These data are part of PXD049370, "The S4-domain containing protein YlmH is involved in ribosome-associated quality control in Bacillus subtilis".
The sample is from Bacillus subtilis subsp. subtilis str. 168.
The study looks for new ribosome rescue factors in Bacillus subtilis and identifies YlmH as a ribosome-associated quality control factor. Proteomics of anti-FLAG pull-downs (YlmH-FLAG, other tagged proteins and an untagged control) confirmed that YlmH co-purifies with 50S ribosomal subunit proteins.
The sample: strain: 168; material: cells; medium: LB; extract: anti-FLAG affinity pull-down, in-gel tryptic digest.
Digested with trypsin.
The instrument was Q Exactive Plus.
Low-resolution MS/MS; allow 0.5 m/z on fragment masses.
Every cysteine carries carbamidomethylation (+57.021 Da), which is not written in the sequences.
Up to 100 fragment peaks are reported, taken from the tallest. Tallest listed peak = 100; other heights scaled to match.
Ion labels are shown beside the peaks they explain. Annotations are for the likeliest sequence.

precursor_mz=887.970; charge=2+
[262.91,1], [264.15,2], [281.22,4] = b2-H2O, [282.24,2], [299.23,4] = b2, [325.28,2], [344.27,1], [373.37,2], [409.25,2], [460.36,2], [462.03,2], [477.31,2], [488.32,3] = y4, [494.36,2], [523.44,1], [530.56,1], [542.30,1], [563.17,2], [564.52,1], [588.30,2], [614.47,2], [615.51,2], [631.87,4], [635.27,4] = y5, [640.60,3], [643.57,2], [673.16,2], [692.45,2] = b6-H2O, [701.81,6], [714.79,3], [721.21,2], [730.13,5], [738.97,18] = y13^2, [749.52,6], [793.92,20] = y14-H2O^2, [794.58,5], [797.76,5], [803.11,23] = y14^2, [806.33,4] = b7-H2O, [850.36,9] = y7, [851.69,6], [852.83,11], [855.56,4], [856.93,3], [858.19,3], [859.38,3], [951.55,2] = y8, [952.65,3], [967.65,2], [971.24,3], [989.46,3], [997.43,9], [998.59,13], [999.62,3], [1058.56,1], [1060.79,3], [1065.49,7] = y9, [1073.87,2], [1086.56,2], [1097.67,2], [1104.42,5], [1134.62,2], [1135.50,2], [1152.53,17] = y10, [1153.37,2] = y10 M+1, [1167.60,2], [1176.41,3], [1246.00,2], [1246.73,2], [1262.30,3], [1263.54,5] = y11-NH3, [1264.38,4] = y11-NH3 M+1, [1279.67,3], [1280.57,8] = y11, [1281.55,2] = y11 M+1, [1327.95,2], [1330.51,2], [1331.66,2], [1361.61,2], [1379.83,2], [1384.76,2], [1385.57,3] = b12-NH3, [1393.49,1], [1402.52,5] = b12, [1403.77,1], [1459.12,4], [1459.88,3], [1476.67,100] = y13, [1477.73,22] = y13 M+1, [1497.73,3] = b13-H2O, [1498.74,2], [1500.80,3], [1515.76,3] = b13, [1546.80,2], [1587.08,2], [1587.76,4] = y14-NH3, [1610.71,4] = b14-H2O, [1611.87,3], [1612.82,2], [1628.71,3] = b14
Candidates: {"(ac)-KQPVQSNTTNFDILK": 0.90}
Chemical formula: C78H127N21O26 | Share of listed intensity explained: 58% | Bond coverage: 12 of 14 | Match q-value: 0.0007 | Protein: Cell cycle protein GpsB (gpsB, P0CI74) | Organism: Bacillus subtilis | Order not shown by the fragments: P3-V4, T9-N10